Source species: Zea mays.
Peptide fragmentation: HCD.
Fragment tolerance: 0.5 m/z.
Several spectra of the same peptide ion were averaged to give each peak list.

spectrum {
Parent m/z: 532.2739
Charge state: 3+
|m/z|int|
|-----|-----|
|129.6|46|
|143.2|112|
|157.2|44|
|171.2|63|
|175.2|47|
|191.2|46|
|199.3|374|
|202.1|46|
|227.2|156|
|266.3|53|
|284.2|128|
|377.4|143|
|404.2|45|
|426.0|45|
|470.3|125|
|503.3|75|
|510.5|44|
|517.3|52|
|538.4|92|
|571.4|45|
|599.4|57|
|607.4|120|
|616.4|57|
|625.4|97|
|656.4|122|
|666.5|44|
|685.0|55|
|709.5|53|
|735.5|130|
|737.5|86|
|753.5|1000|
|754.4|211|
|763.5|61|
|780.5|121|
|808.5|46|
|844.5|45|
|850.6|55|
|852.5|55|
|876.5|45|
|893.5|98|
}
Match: IILSDSNVPGEGEHK 99%
Modifications: none; Chemical formula: C68H111N19O25; Matched intensity: 60%; Backbone bonds with an ion: 7 of 14; Order not shown by the fragments: L3-N7, G12-E13, H14-K15
Peaks accounted for: a2 199.3 | b2 227.2 | y2-H2O 266.3 | y2 284.2 | y7^2+ 377.4 | y4 470.3 | y5 599.4 | y6 656.4 | y13^2+ 685.0 | y7-H2O 735.5 | y7 753.5 | y7 iso1 754.4 | y8 852.5